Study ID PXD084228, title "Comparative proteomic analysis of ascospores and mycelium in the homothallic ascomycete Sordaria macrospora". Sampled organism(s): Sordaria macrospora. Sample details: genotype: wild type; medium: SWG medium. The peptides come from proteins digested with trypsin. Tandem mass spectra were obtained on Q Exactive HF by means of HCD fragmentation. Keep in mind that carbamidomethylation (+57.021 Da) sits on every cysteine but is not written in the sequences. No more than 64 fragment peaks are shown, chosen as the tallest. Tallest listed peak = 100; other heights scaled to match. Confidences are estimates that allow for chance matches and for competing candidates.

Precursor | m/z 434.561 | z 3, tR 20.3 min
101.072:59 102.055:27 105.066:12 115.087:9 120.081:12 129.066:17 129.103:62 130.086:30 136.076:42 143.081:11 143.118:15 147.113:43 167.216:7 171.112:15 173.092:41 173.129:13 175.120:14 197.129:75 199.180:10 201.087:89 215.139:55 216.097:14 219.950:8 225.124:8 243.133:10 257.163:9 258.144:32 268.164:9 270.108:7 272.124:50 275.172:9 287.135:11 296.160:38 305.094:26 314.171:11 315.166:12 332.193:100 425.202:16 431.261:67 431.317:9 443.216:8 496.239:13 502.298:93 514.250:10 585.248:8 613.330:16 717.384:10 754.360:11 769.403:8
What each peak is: {"y3": 332.19, "y5": 502.30, "internal-AE": 201.09, "y4": 431.26, "y1-H2O": 129.10, "immonium Q": 101.07, "a2": 215.14, "internal-AEA": 272.12, "y1": 147.11, "internal-AE-CO": 173.09, "b3-H2O": 296.16, "y2-NH3": 258.14, "y1-NH3": 130.09, "a1": 102.06, "y6-NH3": 613.33, "b4-H2O": 425.20, "internal-AV-CO": 143.12, "internal-AV": 171.11, "internal-SQ": 216.10, "b5-H2O": 496.24, "y3-NH3": 315.17, "internal-ASQ": 287.14, "internal-AA": 143.08, "b3": 314.17, "b5": 514.25, "b2": 243.13, "y7": 717.38, "y2-H2O": 257.16, "y2": 275.17, "internal-AA-CO": 115.09, "b4": 443.22, "b2-H2O": 225.12}
Likeliest peptide: ELAEAASQAVGQK (very strong, 99%)
Chemical formula: C54H92N16O21
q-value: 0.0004
Measured neutral mass: 1300.661 Da